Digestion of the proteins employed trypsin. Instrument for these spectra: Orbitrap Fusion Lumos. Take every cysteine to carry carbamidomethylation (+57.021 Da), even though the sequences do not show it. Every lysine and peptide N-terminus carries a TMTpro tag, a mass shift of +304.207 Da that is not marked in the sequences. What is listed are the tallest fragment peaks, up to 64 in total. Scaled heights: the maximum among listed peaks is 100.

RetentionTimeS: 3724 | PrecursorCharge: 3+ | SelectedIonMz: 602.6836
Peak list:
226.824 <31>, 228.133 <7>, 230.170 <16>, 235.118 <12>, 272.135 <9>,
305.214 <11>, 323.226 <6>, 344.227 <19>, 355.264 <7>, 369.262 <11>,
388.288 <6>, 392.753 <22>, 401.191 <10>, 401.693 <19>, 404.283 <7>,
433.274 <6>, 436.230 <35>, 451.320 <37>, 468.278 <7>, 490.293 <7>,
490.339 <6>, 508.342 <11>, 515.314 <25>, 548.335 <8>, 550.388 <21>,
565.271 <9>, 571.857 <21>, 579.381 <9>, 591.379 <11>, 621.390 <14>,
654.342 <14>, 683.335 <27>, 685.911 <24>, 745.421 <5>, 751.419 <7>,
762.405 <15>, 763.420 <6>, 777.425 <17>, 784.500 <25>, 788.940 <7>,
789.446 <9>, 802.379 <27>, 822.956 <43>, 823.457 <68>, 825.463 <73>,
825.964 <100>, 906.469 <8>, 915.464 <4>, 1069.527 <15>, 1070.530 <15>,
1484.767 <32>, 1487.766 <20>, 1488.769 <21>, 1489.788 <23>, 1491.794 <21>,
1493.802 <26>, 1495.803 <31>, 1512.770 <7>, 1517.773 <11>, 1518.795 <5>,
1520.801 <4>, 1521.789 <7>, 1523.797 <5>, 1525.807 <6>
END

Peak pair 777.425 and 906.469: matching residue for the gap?
Difference 129.044, in line with glutamate (E) (residue mass 129.043).

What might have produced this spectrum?
KYEIVEFNR (prob. 99%)

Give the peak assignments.
y3: 436.23
b3^2+: 515.31
b6^2+: 685.91
b4^2+: 571.86
y6: 777.43
y8 13C: 1070.53
y8: 1069.53
b5^2+: 621.39
tag ion: 305.21
b1^2+: 369.26
y2-NH3: 272.14
y4: 565.27
y7: 906.47

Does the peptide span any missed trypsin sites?
1, on the C-terminal side of K1.

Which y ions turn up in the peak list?
y3, y4, y6, y7 and y8.

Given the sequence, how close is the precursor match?
Computed m/z 602.6850, giving -2.4 ppm error.

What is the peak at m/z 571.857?
It is b4^2+ at m/z 571.857: the first 4 residues (KYEI), charge 2+.